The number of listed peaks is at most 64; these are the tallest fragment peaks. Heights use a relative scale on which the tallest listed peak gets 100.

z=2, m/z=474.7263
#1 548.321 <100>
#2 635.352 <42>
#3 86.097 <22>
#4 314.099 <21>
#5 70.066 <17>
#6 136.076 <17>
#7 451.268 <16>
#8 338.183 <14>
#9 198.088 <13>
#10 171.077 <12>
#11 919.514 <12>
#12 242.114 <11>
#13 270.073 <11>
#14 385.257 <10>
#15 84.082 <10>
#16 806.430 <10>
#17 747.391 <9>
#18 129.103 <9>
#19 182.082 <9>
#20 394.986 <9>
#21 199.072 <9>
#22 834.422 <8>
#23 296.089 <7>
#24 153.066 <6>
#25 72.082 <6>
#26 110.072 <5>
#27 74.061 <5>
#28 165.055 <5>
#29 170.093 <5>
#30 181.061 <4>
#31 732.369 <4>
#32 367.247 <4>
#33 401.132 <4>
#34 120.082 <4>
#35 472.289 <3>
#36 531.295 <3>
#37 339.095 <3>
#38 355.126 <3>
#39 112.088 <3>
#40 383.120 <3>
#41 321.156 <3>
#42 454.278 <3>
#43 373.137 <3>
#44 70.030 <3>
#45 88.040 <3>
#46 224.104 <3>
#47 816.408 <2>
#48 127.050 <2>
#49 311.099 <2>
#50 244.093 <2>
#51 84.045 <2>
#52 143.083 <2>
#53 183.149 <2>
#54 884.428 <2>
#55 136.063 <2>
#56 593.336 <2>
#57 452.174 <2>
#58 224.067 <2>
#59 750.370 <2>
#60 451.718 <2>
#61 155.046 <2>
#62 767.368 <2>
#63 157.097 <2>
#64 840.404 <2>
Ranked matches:
1. [Gln->pyro-Glu]-QSDSLPRY (confidence 0.40)
2. [Gln->pyro-Glu]-QSSDLPRY (confidence 0.30)
These differ by one swap of neighbours.
Measured neutral mass: 947.438 Da
Explained peaks (top candidate): 548.321 y4 | 635.352 y5 | 86.097 immonium L/I | 314.099 b3 | 70.066 immonium P | 136.076 immonium Y | 338.183 y2 | 171.077 a2 | 182.082 y1 | 199.072 b2 | 296.089 b3-H2O | 181.061 b2-H2O | 732.369 y6-H2O | 367.247 int(LPR) | 401.132 b4 | 531.295 y4-NH3 | 112.088 immonium R-NH3 | 383.120 b4-H2O | 321.156 y2-NH3 | 454.278 int(SLPR) | 373.137 a4 | 88.040 immonium D | 84.045 a1 | 767.368 b7

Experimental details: The sample analysed here came from Homo sapiens. Recorded for this sample: extract: MHC class I immunoprecipitated peptides. Was there a digestion step? No, the peptides were measured without protease treatment. Data acquired on orbitrap.